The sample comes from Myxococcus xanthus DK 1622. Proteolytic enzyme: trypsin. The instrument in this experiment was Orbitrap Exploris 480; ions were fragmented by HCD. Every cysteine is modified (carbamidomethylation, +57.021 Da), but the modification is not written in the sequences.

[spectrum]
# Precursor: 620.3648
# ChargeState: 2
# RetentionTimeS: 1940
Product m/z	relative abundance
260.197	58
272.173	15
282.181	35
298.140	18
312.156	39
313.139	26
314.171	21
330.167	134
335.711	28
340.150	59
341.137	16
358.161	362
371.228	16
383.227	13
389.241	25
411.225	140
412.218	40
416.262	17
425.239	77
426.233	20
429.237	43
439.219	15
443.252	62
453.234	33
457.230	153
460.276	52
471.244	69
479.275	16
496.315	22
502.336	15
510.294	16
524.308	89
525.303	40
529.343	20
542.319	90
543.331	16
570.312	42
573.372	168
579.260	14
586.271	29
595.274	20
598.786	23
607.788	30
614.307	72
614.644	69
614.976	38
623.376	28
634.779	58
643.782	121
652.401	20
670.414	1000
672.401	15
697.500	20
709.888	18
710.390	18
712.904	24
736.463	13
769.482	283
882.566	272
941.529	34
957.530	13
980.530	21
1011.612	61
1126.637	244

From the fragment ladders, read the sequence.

The precursor has m/z 620.3648 and charge 2+, which gives a neutral mass of 1238.715 Da.

The y series goes from the C-terminus, and its starting value is water plus a proton (19.018):
y2 260.197: +241.179 = a gap that may be K + L/I (this step gives no order)
y3 389.241: +129.044 = E
y4 460.276: +71.035 = A
y6 670.414: +210.138 = a gap that may be L/I + P (this step gives no order)
y7 769.482: +99.068 = V
y8 882.566: +113.084 = L/I
y9 1011.612: +129.046 = E
y10 1126.637: +115.025 = perhaps D
Final y -> MH+: 113.09 = L/I

The b ladder begins at 1.007 (a proton) and is read from the N-terminus:
b? 358.161: +357.154 = a stretch of undetermined residues
b? 471.244: +113.083 = L/I
b? 570.312: +99.068 = V
b? 980.530: +410.218 = a stretch of undetermined residues
Delta mass, final b ion to full peptide (MH+ minus water): 241.18 = a gap that may be K + L/I (this step gives no order)

Sequence with mass gaps: L<gap 115.025>ELV<gap 210.138>AE<gap 241.179>. Mass does not tell L from I, so L stands for either.

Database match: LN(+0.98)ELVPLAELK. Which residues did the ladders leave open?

N(+0.98) weighs 115.027, for the gap of 115.025.
PL weighs 210.137, for the gap of 210.138.
LK weighs 241.179, for the gap of 241.179.
The whole peptide comes to 1238.712 Da, against 1238.715 measured.

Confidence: near certain
Peak annotations:
m/z 260.197: y2
m/z 282.181: int(PLA)
m/z 314.171: int(LAE)
m/z 330.167: a3
m/z 335.711: y6 2+
m/z 340.150: b3-H2O
m/z 341.137: b3-NH3
m/z 358.161: b3
m/z 371.228: y3-H2O
m/z 389.241: y3
m/z 411.225: int(PLAE)
m/z 443.252: y4-NH3
m/z 453.234: b4-H2O
m/z 457.230: int(N(+0.98)ELV)
m/z 460.276: y4
m/z 471.244: b4
m/z 524.308: int(PLAEL)
m/z 542.319: a5
m/z 570.312: b5
m/z 652.401: y6-H2O
m/z 670.414: y6
m/z 769.482: y7
m/z 882.566: y8
m/z 980.530: b9
m/z 1011.612: y9
m/z 1126.637: y10